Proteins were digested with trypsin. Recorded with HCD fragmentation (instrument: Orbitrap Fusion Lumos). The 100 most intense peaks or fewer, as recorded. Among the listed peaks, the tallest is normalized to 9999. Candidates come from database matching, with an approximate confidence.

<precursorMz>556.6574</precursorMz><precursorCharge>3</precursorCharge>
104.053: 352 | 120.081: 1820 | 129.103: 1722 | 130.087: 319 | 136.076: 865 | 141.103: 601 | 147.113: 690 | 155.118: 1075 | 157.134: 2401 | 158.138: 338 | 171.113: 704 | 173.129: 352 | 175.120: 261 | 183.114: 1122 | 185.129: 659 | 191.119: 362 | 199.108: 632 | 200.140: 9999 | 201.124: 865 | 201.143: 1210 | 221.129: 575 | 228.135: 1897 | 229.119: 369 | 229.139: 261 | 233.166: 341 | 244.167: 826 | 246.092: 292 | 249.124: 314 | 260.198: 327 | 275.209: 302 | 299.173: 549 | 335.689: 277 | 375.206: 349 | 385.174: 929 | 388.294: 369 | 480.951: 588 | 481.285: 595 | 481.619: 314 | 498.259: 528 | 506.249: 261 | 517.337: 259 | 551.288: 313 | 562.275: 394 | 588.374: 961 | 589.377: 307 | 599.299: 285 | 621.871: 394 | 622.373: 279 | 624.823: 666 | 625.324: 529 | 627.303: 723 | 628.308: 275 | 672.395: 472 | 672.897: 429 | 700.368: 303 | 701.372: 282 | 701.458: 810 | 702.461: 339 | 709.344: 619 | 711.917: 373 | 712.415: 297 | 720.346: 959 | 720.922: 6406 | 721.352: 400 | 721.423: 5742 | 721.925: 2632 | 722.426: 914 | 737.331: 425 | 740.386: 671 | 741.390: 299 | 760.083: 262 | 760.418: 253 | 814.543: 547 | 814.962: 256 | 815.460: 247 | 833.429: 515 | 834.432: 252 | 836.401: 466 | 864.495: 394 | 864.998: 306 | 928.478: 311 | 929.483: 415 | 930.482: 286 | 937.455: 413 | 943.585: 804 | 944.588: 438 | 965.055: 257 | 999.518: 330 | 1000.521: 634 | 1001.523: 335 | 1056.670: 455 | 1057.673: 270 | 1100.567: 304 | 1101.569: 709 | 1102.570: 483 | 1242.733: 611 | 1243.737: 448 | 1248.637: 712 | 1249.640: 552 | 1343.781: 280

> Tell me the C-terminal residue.
K (lysine).

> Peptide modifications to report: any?
No.

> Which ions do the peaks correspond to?
y1 +K (147.113), y2 +L (260.198), y3 +K (388.294), y4 +E (517.337), y5 +A (588.374), y6 +I (701.458), y7 +I (814.543), y8 +E (943.585), y9 +I (1056.670), y11 +GE (1242.733), y11(2+) (621.871), y12 +T (1343.781), y12(2+) (672.395), y13(2+) +P (720.922), y13(3+) (480.951), b2 +NI (228.135), y1-18 (129.103), y1-17 (130.087), y13-18(2+) (711.917), a2 (200.140), internal IA-28 (157.134), internal PT-28 (171.113), internal IA (185.129), internal PT (199.108), internal PTGE (385.174), internal PTGEI (498.259), internal PTGEIE (627.303), internal IA-28 iso1 (158.138), a2 iso1 (201.143), b2 iso1 (229.139), y13(3+) iso1 (481.285), y13(3+) iso2 (481.619), y5 iso1 (589.377), y11(2+) iso1 (622.373), internal PTGEIE iso1 (628.308), y12(2+) iso1 (672.897), y6 iso1 (702.461), y13-18(2+) iso1 (712.415), y13(2+) iso1 (721.423), y13(2+) iso2 (721.925), y13(2+) iso3 (722.426), y8 iso1 (944.588), y9 iso1 (1057.673), y11 iso1 (1243.737)

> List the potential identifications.
NIPTGEIEIIAEKLK, probability 99%
Probable co-eluting peptide: GKYDLC(+57.02)VLDVMMPK/3 at m/z 556.94, with y2 (244.167), y3 (375.206), y4 (506.249), y6 (720.346), b6 (737.331), y7 (833.429), b7 (836.401)